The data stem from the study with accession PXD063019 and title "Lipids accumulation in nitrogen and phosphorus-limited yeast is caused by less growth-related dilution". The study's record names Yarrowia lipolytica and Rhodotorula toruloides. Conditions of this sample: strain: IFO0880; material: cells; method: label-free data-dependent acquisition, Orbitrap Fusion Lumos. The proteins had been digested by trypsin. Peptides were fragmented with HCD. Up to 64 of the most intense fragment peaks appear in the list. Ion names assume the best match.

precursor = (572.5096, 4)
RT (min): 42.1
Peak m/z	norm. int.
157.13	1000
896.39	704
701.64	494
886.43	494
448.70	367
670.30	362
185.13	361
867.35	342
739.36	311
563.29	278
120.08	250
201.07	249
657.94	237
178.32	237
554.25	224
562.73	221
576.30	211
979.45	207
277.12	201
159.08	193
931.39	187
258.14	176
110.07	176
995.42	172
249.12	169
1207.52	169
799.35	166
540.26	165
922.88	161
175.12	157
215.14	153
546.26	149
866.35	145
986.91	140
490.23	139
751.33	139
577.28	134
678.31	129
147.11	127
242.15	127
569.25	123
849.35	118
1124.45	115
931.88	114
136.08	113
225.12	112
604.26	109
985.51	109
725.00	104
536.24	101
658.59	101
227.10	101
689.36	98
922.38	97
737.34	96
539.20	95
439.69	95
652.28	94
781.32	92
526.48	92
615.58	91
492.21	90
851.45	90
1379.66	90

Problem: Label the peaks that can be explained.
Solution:
147.11,y1 +K
569.25,y4 +GC(+125.05)H
670.30,y5 +T
799.35,y6 +E
896.39,y7 +P
448.70,y7++
1124.45,y8 +C(+125.05)
562.73,y8++
867.35,y14++
931.39,y15++ +Q
995.42,y16++ +Q
701.64,y17+++ +I
526.48,y17++++
185.13,b2 +AI
652.28,y5-H2O
781.32,y6-H2O
439.69,y7-H2O++
922.38,y15-H2O++
922.88,y15-NH3++
986.91,y16-NH3++
157.13,a2
159.08,internal TG
227.10,internal PE
242.15,internal IQ
110.07,imm. H

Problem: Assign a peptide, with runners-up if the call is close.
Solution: AIIQQNHGSVDC(+125.05)PETGC(+125.05)HK (prob. 99%)